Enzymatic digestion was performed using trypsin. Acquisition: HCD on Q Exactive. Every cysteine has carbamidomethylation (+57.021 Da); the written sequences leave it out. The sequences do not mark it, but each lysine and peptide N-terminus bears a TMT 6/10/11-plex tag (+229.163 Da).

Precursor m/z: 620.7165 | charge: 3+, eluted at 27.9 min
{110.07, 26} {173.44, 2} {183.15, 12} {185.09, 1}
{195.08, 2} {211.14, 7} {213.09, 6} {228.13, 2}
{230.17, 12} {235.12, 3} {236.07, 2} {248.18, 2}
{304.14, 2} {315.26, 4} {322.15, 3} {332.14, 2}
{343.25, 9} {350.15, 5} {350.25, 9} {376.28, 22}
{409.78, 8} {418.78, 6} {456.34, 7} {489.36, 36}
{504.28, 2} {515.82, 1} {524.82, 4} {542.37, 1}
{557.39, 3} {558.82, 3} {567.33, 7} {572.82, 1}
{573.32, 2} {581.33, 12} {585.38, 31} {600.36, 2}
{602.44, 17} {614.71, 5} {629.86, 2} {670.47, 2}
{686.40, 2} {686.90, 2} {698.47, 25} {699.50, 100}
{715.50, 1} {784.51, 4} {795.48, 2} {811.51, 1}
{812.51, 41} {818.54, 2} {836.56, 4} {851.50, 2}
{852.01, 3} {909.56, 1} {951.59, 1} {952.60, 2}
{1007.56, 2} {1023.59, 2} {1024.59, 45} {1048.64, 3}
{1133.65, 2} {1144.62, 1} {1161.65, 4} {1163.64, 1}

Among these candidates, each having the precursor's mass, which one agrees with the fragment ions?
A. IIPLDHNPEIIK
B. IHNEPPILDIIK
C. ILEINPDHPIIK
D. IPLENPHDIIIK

Candidate C.

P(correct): 0.99
Fragment ions: 110.07 Imm-H, 183.15 int. PI-28, 185.09 int. PD-28, 211.14 int. PI, 213.09 int. PD, 228.13 int. IN, 230.17 tag ion, 235.12 int. HP, 315.26 a1, 343.25 b1, 350.15 int. PDH, 350.25 y4^2, 376.28 y1, 418.78 y5^2, 456.34 b2, 489.36 y2, 515.82 y7-18^2, 524.82 y7^2, 557.39 a3, 572.82 b8-17^2, 573.32 y8-17^2, 581.33 b8^2, 585.38 b3, 602.44 y3, 614.71 prec-18^3, 629.86 b9^2, 670.47 a4, 686.40 b10^2, 686.90 b10^2 M+1, 698.47 b4, 699.50 y4, 784.51 a5, 795.48 b5-17, 812.51 b5, 836.56 y5, 909.56 b6, 951.59 y6, 1007.56 b7-17, 1024.59 b7, 1048.64 y7, 1133.65 a8, 1144.62 b8-17, 1161.65 b8